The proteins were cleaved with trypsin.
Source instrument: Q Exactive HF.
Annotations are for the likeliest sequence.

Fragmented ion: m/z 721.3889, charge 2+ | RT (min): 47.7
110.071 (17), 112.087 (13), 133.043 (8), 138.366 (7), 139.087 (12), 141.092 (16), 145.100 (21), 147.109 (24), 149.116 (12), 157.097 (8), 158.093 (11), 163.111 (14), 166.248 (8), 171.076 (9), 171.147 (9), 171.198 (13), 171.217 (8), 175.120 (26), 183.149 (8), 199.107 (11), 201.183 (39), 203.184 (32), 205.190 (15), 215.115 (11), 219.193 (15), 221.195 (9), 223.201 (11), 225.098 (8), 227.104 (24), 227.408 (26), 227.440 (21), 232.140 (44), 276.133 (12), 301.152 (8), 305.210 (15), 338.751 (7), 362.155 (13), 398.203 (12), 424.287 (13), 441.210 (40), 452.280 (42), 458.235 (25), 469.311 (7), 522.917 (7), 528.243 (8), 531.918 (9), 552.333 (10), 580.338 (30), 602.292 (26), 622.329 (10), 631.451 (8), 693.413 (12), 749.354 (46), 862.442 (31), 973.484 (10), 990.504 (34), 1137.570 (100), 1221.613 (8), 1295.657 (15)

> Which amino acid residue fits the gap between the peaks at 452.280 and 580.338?
Peak-to-peak difference 128.058; matches glutamine (Q), residue mass 128.059.

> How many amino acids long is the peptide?
It contains 10 residues.

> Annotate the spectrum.
175.120: y1, 232.140: y2, 458.235: y4, 602.292: y6, 749.354: y7, 862.442: y8, 990.504: y9, 452.280: b1, 580.338: b2, 693.413: b3, 158.093: y1-NH3, 215.115: y2-NH3, 441.210: y4-NH3, 528.243: y5-NH3, 973.484: y9-NH3, 424.287: a1, 112.087: imm R-NH3, 305.210: intact tag

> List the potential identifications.
(+304.21)-FQLFGSPEGR (99%)